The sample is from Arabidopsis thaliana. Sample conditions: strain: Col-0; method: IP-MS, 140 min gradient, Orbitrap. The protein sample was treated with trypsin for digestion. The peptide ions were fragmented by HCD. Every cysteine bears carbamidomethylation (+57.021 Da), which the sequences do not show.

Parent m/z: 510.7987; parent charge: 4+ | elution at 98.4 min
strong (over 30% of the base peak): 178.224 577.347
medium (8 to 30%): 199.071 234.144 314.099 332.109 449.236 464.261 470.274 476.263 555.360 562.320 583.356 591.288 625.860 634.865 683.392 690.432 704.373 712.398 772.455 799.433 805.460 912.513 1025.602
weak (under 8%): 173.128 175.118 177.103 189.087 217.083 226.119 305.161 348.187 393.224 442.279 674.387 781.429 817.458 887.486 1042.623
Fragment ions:
234.144	y2
348.187	y3
449.236	y4
562.320	y5
772.455	y7
887.486	y8
470.274	b4
583.356	b5
712.398	b6
799.433	b7
912.513	b8
1025.602	b9
577.347	b10^2
634.865	b11^2
683.392	b12^2
781.429	b7-H2O
625.860	b11-H2O^2
674.387	b12-H2O^2
442.279	a4
555.360	a5
Candidate sequences: {"ARELLESILKDPIITNSK": "confident"}
Modifications: none
Elemental formula: C90H158N24O29
Intensity explained: 50%
Cleavages seen: 13 of 17
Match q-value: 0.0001
Probably mixed in: DTDILAAFR (2+), giving y1 175.118, b2 217.083, b3 332.109, y3 393.224, y4 464.261, y6 690.432, y7 805.460